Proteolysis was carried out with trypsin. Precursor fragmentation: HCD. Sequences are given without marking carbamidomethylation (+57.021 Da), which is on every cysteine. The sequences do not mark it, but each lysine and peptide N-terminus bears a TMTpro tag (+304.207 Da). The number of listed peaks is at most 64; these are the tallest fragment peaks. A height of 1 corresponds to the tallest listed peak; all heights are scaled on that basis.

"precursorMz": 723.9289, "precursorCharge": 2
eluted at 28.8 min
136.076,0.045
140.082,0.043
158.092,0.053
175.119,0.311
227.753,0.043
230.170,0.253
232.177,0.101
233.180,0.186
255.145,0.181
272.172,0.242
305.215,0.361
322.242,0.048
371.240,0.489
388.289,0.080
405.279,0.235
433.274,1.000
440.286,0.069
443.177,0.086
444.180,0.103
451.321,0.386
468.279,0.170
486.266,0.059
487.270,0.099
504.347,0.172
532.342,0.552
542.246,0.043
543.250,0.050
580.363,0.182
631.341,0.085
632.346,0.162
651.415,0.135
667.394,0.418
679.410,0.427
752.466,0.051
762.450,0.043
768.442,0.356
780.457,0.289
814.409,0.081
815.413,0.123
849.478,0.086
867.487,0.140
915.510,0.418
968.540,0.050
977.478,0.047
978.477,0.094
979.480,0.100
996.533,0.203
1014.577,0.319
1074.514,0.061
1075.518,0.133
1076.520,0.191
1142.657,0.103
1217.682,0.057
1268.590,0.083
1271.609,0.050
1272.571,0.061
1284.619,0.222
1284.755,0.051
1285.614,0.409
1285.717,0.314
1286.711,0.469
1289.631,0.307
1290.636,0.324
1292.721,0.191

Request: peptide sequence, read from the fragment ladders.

Converting the precursor at m/z 723.9289 (2+) to neutral mass gives 1445.843 Da.

The y-ion series, read from the C-terminus, with a start of 19.018 (water plus a proton):
y1 451.321: +432.303 = K(+304.21)
y2 580.363: +129.042 = E
y3 667.394: +87.031 = S
y4 768.442: +101.048 = T
y5 915.510: +147.068 = F
y6 1014.577: +99.067 = V
Beyond the last y ion, up to the whole peptide (MH+): 432.27 = Q with the terminal +304.21

Start at 1.007 (a proton) and follow the b series from the N-terminus:
b1 433.274: +432.267 = Q with the terminal +304.21
b2 532.342: +99.068 = V
b3 679.410: +147.068 = F
b4 780.457: +101.047 = T
b5 867.487: +87.030 = S
b6 996.533: +129.046 = E
From the last b ion up to MH+ less water: 432.31 = K(+304.21)

This spectrum was matched to QVFTSEK, which has a computed mass of 1445.838 Da.

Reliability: almost certain, 99%
Ions assigned: [(433.274, "b1"), (532.342, "b2"), (679.410, "b3"), (667.394, "y3"), (915.510, "y5"), (451.321, "y1"), (305.215, "tag ion"), (768.442, "y4"), (1014.577, "y6"), (780.457, "b4"), (405.279, "a1"), (996.533, "b6"), (580.363, "y2"), (504.347, "a2"), (867.487, "b5"), (651.415, "a3"), (849.478, "b5-H2O"), (752.466, "a4"), (968.540, "a6"), (762.450, "b4-H2O")]